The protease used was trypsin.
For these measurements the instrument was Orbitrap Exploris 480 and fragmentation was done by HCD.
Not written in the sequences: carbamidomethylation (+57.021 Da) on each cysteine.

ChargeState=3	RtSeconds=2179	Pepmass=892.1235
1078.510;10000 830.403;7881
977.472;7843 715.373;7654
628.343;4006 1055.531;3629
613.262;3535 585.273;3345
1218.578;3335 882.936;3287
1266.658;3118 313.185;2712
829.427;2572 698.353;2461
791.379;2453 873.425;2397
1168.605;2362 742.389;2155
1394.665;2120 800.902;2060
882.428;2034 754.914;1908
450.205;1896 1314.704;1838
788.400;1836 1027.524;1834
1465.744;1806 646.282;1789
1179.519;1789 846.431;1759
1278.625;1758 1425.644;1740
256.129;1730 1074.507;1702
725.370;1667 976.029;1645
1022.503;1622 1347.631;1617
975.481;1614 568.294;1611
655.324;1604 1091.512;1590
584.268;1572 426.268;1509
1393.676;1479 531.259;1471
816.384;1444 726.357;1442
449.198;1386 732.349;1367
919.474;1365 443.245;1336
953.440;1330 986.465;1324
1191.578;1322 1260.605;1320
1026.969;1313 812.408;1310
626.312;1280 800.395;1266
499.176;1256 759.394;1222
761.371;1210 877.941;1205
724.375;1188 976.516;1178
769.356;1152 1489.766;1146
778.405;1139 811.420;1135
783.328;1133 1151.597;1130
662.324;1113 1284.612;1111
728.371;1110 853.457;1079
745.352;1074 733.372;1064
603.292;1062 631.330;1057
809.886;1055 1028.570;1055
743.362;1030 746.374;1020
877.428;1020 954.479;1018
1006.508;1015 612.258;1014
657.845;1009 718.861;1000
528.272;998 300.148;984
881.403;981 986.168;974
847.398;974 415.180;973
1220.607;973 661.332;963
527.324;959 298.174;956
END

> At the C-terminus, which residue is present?
R (arginine).

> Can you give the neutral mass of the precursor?
(m/z − 1.00728) × 3 = 2673.349 Da.

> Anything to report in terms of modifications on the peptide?
No, none to report.

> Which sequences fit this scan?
{"QALLTSQSPELLDSLTFDSPEQVR": "99%"}

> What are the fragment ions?
313.185 (b3+) | 426.268 (b4+) | 527.324 (b5+) | 531.259 (y9-NH3++) | 568.294 (internal PELLD) | 628.343 (y5+) | 655.324 (internal PELLDS) | 698.353 (y6-NH3+) | 715.373 (y6+) | 725.370 (b7-NH3+) | 745.352 (y13-NH3++) | 811.420 (b8-H2O+) | 812.408 (b8-NH3+) | 829.427 (b8+) | 830.403 (y7+) | 977.472 (y8+) | 1022.503 (y18-NH3++) | 1055.531 (b10+) | 1074.507 (y19++) | 1078.510 (y9+) | 1151.597 (b11-NH3+) | 1168.605 (b11+) | 1191.578 (y10+) | 1260.605 (y11-H2O+) | 1278.625 (y11+) | 1393.676 (y12+) | 1465.744 (b14-H2O+)

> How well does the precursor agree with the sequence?
Computed m/z 892.1239, giving -0.4 ppm error.

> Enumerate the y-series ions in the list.
y5, y6, y7, y8, y9, y10, y11, y12 and y19.

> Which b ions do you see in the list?
b3, b4, b5, b8, b10 and b11.

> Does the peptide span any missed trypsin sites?
No missed cleavages.